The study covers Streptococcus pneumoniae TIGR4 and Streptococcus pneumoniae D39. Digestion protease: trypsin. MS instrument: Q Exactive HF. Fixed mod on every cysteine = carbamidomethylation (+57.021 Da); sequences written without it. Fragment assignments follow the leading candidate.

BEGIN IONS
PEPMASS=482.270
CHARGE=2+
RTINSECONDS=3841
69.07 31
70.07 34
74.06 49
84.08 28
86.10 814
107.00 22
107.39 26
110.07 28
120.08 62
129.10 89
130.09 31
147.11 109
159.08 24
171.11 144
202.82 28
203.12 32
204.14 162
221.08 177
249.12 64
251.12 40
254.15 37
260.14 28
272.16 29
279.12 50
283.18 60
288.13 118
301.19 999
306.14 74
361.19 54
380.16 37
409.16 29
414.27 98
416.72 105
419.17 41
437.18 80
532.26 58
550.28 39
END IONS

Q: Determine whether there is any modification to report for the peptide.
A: No.

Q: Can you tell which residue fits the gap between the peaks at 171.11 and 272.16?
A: Subtraction gives 101.05, which matches the residue mass of threonine (T) (101.05).

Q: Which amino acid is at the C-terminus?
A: It is lysine (K).

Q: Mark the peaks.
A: 147.11 (y1), 204.14 (y2), 301.19 (y3), 414.27 (y4), 171.11 (b2), 272.16 (b3), 550.28 (b5), 129.10 (y1-H2O), 130.09 (y1-NH3), 283.18 (y3-H2O), 416.72 (y8-H2O 2+), 254.15 (b3-H2O), 532.26 (b5-H2O), 159.08 (int. GT), 249.12 (int. TF), 251.12 (int. FM-CO), 279.12 (int. FM), 306.14 (int. GTF), 70.07 (P immonium), 74.06 (T immonium), 84.08 (K-NH3 immonium), 86.10 (L/I immonium), 120.08 (F immonium)

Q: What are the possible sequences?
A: IGTFMIPGK
How sure: 0.99
Next best: -